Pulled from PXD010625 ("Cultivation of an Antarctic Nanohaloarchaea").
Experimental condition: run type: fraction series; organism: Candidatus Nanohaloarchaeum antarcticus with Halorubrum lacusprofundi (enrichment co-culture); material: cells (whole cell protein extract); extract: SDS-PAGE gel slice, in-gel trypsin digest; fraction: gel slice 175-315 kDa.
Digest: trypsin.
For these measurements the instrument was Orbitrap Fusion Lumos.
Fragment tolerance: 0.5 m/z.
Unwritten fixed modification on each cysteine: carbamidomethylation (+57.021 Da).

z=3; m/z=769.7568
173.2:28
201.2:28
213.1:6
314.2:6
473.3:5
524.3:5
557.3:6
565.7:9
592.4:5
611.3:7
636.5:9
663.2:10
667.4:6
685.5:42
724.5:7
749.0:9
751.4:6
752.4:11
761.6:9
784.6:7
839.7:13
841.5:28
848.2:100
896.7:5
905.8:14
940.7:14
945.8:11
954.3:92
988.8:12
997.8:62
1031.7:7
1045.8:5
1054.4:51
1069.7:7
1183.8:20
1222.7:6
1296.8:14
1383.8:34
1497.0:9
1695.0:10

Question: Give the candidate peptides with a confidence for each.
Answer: TVISPDPTLSLNEVGVPDRVAK, probability 99%

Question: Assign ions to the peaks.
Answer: 173.2 (a2), 201.2 (b2), 314.2 (b3), 473.3 (y4), 565.7 (y16³⁺), 592.4 (y11²⁺), 636.5 (y18³⁺), 667.4 (y6-H2O), 685.5 (y6), 749.0 (y14²⁺), 784.6 (y7), 841.5 (y8), 848.2 (y16²⁺), 896.7 (y17-H2O²⁺), 905.8 (y17²⁺), 940.7 (y9), 954.3 (y18²⁺), 988.8 (y19-H2O²⁺), 997.8 (y19²⁺), 1054.4 (y20²⁺), 1069.7 (y10), 1183.8 (y11), 1296.8 (y12), 1383.8 (y13), 1497.0 (y14), 1695.0 (y16)